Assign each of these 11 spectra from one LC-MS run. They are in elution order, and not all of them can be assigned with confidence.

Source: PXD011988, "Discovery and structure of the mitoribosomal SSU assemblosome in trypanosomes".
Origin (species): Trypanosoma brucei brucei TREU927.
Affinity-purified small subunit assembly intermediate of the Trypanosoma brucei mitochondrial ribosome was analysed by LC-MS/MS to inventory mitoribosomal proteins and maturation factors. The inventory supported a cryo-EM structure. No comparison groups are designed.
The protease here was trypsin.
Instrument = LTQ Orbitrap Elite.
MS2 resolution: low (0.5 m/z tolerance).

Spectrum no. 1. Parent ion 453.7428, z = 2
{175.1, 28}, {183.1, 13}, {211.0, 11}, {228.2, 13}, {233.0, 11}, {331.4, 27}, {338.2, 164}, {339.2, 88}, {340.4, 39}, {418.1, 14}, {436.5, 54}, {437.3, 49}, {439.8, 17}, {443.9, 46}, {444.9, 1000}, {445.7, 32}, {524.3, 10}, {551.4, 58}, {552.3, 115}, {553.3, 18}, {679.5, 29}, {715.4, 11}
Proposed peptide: QVQNVYR (0.95)
Explained intensity: 77%
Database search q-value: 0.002
Protein match: 39S ribosomal protein L28, mitochondrial (Tb06.4F7.280, Q586A2)
Peak annotations: y1 at 175.1 | b2 at 228.2 | y2 or b3-H2O at 338.2 | y3 at 437.3 | precursor-H2O++ at 444.9 | b5-NH3 at 552.3 | b5-NH3 M+1 at 553.3 | y5 at 679.5

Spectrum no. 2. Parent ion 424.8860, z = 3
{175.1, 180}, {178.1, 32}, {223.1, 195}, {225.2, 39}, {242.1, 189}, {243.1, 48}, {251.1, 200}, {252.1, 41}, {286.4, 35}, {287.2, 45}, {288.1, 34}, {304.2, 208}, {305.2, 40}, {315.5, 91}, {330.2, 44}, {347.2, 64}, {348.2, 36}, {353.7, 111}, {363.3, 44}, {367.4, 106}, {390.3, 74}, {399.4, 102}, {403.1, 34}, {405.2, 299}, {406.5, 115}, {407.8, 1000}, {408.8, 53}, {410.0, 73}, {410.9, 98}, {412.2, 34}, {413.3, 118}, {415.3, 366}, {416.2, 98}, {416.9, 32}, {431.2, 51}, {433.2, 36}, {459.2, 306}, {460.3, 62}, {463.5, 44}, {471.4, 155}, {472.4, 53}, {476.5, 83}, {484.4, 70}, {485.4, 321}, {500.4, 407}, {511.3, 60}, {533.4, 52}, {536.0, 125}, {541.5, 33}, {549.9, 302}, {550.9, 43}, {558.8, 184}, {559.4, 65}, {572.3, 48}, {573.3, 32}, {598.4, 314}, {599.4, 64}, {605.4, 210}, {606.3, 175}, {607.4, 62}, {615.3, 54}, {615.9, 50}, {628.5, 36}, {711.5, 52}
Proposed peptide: unassigned

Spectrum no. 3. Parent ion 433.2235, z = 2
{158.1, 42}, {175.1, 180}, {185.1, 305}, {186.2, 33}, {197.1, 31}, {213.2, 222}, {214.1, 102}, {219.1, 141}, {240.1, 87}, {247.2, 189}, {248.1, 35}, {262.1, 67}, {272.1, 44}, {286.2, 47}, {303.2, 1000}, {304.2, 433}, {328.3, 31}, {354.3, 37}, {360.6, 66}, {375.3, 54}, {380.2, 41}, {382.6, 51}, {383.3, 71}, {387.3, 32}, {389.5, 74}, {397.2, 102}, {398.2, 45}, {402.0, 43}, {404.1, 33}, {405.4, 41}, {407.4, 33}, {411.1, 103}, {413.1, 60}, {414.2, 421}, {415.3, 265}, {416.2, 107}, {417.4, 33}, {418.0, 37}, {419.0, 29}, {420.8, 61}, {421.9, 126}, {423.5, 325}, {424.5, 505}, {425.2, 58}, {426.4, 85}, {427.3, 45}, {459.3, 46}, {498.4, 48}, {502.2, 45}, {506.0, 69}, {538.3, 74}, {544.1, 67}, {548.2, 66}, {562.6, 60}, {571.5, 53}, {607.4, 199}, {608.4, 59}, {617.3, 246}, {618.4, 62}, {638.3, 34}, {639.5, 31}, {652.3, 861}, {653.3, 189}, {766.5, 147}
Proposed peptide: VNNYLDK (0.70)
Peak annotations: b2-NH3 at 197.1 | y2 at 262.1 | b3 at 328.3 | y3 at 375.3 | precursor-H2O++ at 424.5 | y4 at 538.3 | y5 at 652.3 | y5 M+1 at 653.3 | y6 at 766.5

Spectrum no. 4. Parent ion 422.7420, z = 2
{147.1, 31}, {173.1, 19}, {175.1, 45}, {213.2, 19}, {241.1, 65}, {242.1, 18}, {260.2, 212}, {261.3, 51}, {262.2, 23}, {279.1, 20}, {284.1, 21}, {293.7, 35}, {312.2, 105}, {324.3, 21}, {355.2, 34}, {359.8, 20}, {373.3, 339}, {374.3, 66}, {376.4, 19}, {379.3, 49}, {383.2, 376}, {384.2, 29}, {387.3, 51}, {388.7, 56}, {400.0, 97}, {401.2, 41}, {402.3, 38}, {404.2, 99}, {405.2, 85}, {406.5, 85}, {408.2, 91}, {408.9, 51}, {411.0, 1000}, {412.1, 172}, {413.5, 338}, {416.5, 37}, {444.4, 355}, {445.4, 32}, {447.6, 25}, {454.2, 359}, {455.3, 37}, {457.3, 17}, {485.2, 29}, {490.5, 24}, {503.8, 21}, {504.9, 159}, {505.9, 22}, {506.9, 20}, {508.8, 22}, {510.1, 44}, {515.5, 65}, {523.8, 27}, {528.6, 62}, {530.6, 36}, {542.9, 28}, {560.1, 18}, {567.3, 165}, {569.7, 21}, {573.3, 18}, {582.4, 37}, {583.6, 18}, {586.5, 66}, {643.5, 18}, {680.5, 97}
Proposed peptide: EEAAALLK (0.95)
Explained intensity: 48%
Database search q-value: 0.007
Protein match: Uncharacterized protein (Tb10.70.3840, Q38BP1)
Peak annotations: y1 at 147.1 | b2-H2O at 241.1 | y2 at 260.2 | b3-H2O at 312.2 | y3 at 373.3 | y3 M+1 at 374.3 | b4-H2O at 383.2 | b4-H2O M+1 at 384.2 | precursor-H2O++ at 413.5 | y4 at 444.4 | y4 M+1 at 445.4 | b5-H2O at 454.2 | b5-H2O M+1 at 455.3 | y5 at 515.5 | b6-H2O at 567.3 | y6 at 586.5 | b7-H2O at 680.5

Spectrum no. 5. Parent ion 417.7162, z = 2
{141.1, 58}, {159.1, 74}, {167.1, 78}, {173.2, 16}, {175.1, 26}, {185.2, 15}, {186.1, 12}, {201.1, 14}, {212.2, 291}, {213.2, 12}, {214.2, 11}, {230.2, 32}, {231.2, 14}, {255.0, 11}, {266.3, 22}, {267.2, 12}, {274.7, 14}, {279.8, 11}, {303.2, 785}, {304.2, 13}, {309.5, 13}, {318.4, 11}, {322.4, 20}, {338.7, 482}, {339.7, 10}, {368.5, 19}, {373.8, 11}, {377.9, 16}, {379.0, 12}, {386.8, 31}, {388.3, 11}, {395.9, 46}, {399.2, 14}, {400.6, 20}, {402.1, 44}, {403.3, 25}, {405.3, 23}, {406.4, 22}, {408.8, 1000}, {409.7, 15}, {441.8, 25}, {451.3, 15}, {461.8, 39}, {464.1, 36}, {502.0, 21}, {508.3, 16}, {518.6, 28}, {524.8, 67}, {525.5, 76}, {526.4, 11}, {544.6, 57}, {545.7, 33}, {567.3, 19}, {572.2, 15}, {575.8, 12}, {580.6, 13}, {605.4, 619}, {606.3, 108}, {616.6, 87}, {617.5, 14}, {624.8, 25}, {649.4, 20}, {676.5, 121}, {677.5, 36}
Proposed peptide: GTAPWFR (0.75)
Peak annotations: b2-H2O at 141.1 | y1 at 175.1 | b3-H2O at 212.2 | b3 at 230.2 | y4++ at 303.2 | y5++ at 338.7 | precursor-H2O++ at 408.8 | y4 at 605.4 | y4 M+1 at 606.3 | y5 at 676.5 | y5 M+1 at 677.5

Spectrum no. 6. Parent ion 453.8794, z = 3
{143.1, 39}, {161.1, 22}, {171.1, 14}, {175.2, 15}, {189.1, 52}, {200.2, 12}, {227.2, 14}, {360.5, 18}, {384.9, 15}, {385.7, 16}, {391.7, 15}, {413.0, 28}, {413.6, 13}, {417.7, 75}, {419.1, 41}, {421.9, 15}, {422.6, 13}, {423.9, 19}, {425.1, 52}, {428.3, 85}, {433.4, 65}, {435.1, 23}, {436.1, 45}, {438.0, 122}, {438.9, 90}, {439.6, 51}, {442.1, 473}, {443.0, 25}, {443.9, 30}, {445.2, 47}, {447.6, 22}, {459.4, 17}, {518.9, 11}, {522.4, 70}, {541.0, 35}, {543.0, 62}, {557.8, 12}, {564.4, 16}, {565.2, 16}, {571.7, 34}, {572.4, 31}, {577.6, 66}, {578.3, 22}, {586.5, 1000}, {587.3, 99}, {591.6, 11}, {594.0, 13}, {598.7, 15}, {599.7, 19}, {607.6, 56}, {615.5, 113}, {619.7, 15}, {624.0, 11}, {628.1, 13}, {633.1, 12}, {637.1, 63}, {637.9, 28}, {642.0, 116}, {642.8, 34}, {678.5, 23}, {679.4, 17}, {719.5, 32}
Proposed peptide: unknown

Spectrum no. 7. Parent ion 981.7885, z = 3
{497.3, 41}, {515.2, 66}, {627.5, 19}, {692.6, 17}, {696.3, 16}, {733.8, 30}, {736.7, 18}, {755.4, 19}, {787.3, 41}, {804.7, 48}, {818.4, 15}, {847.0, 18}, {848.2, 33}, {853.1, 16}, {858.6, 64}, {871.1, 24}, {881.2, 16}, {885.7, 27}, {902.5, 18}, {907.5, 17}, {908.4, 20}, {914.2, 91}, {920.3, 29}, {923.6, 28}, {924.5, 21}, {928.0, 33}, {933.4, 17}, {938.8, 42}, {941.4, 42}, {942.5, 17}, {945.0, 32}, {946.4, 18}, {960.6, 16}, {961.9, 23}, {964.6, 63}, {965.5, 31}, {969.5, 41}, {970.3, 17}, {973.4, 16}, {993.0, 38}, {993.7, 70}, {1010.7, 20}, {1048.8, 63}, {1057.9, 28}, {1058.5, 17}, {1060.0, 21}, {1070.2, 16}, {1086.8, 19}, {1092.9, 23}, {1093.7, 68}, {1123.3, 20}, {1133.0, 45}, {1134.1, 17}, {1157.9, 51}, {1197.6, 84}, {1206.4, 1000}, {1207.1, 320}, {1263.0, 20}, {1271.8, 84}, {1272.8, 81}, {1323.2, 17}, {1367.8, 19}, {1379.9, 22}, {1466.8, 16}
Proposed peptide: GEGGTMPEAEPGDLHVHVEVEEHNVFK (0.90)
Explained intensity: 43%
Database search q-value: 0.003
Protein match: Chaperone protein DNAJ, putative (Tb09.211.3680, Q38DE1)
Peak annotations: b6-H2O at 515.2 | y25-NH3+++ or y25-H2O+++ at 914.2 | b10-H2O at 941.4 | b10-H2O M+1 at 942.5 | y17++ at 993.0 | y21-NH3++ or y21-H2O++ at 1197.6 | y21++ at 1206.4 | y22++ at 1271.8

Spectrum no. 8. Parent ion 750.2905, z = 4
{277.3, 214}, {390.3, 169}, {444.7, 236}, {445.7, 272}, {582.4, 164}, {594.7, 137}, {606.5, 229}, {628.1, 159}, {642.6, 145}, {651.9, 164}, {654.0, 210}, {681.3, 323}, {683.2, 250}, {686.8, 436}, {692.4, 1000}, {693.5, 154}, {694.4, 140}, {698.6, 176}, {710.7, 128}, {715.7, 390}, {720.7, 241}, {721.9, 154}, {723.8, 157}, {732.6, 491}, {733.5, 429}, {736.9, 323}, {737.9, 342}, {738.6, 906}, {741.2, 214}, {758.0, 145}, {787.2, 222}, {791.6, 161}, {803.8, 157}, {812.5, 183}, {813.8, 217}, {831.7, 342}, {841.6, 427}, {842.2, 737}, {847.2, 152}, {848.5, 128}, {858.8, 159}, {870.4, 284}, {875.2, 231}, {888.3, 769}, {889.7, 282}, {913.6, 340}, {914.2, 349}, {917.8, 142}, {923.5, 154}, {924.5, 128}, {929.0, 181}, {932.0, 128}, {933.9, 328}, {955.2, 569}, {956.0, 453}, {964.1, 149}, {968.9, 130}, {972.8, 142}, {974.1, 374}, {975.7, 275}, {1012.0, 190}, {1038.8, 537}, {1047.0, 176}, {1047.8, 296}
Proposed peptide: no peptide assigned

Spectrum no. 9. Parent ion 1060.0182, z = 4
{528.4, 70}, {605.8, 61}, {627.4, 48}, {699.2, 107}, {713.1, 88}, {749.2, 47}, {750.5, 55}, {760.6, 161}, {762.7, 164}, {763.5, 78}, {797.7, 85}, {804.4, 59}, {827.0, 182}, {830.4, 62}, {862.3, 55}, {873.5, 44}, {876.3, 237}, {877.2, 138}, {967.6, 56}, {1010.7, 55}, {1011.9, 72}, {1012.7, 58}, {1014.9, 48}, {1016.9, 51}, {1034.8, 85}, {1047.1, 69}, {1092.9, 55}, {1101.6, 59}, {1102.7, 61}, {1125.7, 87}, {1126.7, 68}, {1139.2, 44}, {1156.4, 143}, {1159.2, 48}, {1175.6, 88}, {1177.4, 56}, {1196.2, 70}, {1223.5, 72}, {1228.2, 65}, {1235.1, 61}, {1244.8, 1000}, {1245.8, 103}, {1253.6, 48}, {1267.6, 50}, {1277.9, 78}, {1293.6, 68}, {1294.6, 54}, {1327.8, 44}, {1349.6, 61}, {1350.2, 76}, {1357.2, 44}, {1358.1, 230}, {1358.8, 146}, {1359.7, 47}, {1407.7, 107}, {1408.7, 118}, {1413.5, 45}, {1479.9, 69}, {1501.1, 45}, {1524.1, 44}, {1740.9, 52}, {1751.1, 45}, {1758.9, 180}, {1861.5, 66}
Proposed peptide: TGIHYSDVLDHWVQVPMVEAAMFEVEKDGGFDNFILK (0.90)
Explained intensity: 24%
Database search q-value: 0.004
Protein match: 39S ribosomal protein L28, mitochondrial (Tb06.4F7.280, Q586A2)
Peak annotations: y11++ at 627.4 | b12++ at 713.1 | b13++ at 762.7 | y21+++ at 797.7 | b8 at 873.5 | b15++ at 876.3 | y9 at 1010.7 | b10 at 1101.6 | y10 at 1125.7 | y10 M+1 at 1126.7 | y11 at 1253.6 | y23++ at 1293.6 | y24++ at 1358.1 | y25++ at 1407.7 | y15-NH3 at 1740.9

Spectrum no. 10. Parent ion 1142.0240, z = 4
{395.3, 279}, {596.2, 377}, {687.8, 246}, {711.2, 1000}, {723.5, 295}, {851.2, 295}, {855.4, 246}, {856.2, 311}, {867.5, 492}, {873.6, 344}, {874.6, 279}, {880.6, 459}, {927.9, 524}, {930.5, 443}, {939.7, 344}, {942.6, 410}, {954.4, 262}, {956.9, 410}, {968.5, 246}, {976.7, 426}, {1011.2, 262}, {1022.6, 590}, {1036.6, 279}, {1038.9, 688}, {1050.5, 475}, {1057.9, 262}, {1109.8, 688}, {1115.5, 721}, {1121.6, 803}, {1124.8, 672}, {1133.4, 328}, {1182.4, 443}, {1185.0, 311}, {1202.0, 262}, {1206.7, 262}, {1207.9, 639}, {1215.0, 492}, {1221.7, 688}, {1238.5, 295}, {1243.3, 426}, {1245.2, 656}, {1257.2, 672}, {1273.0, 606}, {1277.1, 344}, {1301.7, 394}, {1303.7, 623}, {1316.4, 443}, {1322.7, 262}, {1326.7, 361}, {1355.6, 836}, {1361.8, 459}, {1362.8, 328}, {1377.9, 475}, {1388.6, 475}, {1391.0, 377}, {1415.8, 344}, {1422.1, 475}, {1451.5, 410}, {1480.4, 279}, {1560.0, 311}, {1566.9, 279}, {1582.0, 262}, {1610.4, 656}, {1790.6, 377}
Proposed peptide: not identified

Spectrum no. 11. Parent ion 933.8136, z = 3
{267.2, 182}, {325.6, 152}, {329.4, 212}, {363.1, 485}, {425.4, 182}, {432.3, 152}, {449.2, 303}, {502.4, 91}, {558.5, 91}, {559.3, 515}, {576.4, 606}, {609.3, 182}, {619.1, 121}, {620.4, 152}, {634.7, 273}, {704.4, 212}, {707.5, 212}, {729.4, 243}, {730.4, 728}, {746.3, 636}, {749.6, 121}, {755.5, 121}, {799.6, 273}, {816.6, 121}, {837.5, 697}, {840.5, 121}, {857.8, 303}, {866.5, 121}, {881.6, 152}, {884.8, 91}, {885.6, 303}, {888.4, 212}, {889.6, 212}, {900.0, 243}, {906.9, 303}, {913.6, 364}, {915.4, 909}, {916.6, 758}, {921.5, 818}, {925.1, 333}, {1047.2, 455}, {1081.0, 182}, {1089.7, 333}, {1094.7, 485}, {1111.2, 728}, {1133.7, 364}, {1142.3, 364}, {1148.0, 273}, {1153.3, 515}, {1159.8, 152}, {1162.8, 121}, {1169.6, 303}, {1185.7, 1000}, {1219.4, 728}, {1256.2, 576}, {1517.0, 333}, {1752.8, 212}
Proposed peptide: no confident match